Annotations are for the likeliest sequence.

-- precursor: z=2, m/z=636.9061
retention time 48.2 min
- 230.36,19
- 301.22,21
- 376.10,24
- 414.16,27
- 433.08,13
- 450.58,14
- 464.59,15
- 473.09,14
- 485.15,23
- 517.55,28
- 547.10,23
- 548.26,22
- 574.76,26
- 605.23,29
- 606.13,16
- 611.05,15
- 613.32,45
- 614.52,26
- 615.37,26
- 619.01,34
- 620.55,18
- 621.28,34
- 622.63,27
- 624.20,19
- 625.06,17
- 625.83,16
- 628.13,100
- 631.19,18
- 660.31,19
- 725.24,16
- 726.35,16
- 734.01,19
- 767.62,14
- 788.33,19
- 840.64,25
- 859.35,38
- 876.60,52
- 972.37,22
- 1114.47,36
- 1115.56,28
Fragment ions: y1 at 376.10, y2 at 433.08, y3 at 547.10, y4 at 660.31, y5 at 788.33, y6 at 859.35, y7 at 972.37, b1 at 301.22, b2 at 414.16, b3 at 485.15, b4 at 613.32, b5 at 726.35, p-H2O++ at 628.13
Match: [TMT6plex]-AIAQLNGK[TMT6plex], probability 99%
Modified residues: a TMT 6/10/11-plex tag on the N-terminus and a TMT 6/10/11-plex tag on K8
Molecular formula: C51[13C]8H103N13[15N]2O15
Calculated mass: 1271.7967 Da
Precursor mass error: +0.7 ppm
Backbone bonds with an ion: 7 of 7
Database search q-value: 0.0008
Protein: RNA-binding protein 14 (RBM14, Q96PK6)
Organism: Homo sapiens
Neutral mass: 1271.798 Da
Peptide ends: one end was not made by the enzyme
Order not fixed by the main ion series: none

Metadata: The sample comes from Homo sapiens. Digested with trypsin. Spectra were recorded on Orbitrap Fusion Lumos using CID fragmentation. Fragment tolerance: 0.5 m/z.